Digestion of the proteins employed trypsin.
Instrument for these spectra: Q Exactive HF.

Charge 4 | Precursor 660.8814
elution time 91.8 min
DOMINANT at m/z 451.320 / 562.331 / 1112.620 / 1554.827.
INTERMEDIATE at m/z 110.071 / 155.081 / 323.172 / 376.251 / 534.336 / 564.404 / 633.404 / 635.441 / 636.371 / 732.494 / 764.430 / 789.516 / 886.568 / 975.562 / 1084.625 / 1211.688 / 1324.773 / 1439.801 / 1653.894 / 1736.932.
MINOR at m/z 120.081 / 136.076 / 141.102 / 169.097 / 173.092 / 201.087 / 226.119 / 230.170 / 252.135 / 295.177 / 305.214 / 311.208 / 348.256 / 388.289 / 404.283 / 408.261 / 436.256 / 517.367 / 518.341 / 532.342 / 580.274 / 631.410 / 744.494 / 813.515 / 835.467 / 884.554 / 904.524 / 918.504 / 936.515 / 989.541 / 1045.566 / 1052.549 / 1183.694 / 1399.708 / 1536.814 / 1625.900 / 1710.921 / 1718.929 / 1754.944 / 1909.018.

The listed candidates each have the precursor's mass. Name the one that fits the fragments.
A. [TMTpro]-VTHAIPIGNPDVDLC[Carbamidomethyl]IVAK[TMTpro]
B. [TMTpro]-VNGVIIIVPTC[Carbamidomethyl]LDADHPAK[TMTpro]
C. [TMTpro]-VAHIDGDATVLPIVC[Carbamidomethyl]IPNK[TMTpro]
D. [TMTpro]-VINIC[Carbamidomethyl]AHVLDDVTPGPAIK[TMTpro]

D; [TMTpro]-VINIC[Carbamidomethyl]AHVLDDVTPGPAIK[TMTpro]. Tally of matched b and y ions: 2 for A, 3 for B, 2 for C and 20 for D.

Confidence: 99%
Peak assignments: 110.071 is Imm-H | 141.102 is int PA-28 | 155.081 is int PG | 169.097 is int PA | 226.119 is int GPA | 252.135 is int PGP | 305.214 is tag ion | 323.172 is int PGPA | 404.283 is b1 | 436.256 is int PGPAI | 451.320 is y1 | 517.367 is b2 | 564.404 is y2 | 631.410 is b3 | 635.441 is y3 | 732.494 is y4 | 744.494 is b4 | 789.516 is y5 | 886.568 is y6 | 904.524 is b5 | 975.562 is b6 | 1084.625 is a7 | 1112.620 is b7 | 1183.694 is y9-18 | 1211.688 is b8 | 1324.773 is b9 | 1439.801 is b10 | 1536.814 is b11-18 | 1554.827 is b11 | 1625.900 is a12 | 1653.894 is b12 | 1736.932 is b13-18 | 1754.944 is b13 | 1909.018 is b15